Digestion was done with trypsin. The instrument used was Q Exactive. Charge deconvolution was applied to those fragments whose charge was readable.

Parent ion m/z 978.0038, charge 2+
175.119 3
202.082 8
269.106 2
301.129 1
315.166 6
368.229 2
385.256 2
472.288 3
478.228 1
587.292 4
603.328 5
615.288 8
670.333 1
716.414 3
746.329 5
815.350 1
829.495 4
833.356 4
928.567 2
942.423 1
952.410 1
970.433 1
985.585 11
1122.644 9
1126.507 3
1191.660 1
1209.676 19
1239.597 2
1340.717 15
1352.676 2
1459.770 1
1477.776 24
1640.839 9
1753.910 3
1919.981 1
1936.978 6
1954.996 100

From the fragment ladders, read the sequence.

Precursor: m/z 978.0038; charge: 2+; neutral mass: 1953.993 Da.

y ladder, read from the C-terminal end, beginning with water plus a proton (19.018):
y1 175.119: +156.101 = R
y3 385.256: +210.137 = perhaps L/I + P (order unknown)
y4 472.288: +87.032 = S
y5 603.328: +131.040 = M
y6 716.414: +113.086 = L/I
y7 829.495: +113.081 = L/I
y8 928.567: +99.072 = V
y9 985.585: +57.018 = G
y10 1122.644: +137.059 = H
y11 1209.676: +87.032 = S
y12 1340.717: +131.041 = M
y13 1477.776: +137.059 = H
y14 1640.839: +163.063 = Y
y15 1753.910: +113.071 = L/I
The last y ion falls 201.09 short of MH+, which corresponds to perhaps N + S (order unknown)

b series, read from the N-terminus, starting from a proton (1.007):
b2 202.082: +201.075 = perhaps N + S (order unknown)
b3 315.166: +113.084 = L/I
b4 478.228: +163.062 = Y
b5 615.288: +137.060 = H
b6 746.329: +131.041 = M
b7 833.356: +87.027 = S
b? 1126.507: +293.151 = perhaps H + R (order unknown)
b? 1239.597: +113.090 = L/I
b? 1352.676: +113.079 = L/I

That gives [gap 201.075]LYHMSHGVLLMS[gap 210.137]R; these steps do not settle the rest. Any L could be I.

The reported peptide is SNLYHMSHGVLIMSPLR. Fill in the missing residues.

201.075 = SN (calculated 201.075)
210.137 = PL (calculated 210.137)
The peptide's calculated mass is 1953.992 Da.

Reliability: 99%
Assignments:
y1	175.119
y3	385.256
y4	472.288
y5	603.328
y6	716.414
y7	829.495
y8	928.567
y9	985.585
y10	1122.644
y11	1209.676
y12	1340.717
y13	1477.776
y14	1640.839
y15	1753.910
b2	202.082
b3	315.166
b4	478.228
b5	615.288
b6	746.329
b7	833.356
b10	1126.507
b11	1239.597
b12	1352.676
y3-NH3	368.229
y11-H2O	1191.660
y13-H2O	1459.770
b7-H2O	815.350
b8-H2O	952.410
a5	587.292
precursor	1954.996
internal HM	269.106
internal YH	301.129